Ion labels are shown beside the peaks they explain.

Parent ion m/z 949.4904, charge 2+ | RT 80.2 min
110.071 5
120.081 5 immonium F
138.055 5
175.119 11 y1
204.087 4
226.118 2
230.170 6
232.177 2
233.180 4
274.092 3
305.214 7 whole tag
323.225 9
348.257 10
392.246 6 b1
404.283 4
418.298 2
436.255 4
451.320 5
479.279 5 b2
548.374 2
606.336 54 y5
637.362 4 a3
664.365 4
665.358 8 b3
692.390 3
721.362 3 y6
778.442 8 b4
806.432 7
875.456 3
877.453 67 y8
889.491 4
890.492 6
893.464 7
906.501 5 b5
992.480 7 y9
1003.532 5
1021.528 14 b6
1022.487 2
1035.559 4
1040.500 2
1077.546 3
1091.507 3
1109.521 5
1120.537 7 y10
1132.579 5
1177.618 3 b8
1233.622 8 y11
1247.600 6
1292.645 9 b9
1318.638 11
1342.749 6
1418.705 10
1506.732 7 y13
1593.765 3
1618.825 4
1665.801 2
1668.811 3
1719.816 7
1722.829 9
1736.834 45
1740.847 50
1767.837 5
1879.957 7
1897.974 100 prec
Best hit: (+304.21)-SSWLQDGVDGFQVR
Estimated confidence: 99%
Mods: a TMTpro tag on the N-terminus
Molecular formula: C78[13C]7H129N21[15N]2O26
Monoisotopic mass: 1896.9655 Da
Cleavages seen: 9 of 13
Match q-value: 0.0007
Species: Rattus norvegicus
Measured neutral mass: 1896.966 Da
Cleavage: one end was not made by the enzyme
Order not fixed by the main ion series: G7-V8, G10-V13

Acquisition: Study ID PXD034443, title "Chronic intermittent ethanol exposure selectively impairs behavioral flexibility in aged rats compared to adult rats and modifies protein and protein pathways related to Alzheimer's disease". The sample originates from Rattus norvegicus. Sample details: material: hippocampus; time: aged (70 weeks old at start); tmt mix: ethanol gavage and water gavage rats; fraction: 2. Peptides were produced with trypsin as the protease. MS/MS acquired on Q Exactive HF.